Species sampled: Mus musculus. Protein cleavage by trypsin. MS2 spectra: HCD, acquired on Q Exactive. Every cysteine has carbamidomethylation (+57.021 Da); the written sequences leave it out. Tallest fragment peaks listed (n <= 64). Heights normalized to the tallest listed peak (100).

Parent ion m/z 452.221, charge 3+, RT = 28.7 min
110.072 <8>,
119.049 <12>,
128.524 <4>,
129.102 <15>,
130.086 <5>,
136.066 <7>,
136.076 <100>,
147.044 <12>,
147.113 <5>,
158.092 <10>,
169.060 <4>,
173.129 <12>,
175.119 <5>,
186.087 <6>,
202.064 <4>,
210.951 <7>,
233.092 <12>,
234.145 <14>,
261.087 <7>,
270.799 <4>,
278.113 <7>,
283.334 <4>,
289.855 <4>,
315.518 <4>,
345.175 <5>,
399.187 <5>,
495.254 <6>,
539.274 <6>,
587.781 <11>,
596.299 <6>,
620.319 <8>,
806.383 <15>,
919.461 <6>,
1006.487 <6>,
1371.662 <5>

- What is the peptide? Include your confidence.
  - YNASLADKEESK [almost certain, 99%]

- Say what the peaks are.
  y1 147.11
y2 234.15
y5 620.32
y7 806.38
y8 919.46
y9 1006.49
y10^2 539.27
y11^2 596.30
b2 278.11
y1-H2O 129.10
y1-NH3 130.09
y3-H2O 345.18
y11-NH3^2 587.78
b2-NH3 261.09
int NA-CO 158.09
int NA 186.09
imm(Y) 136.08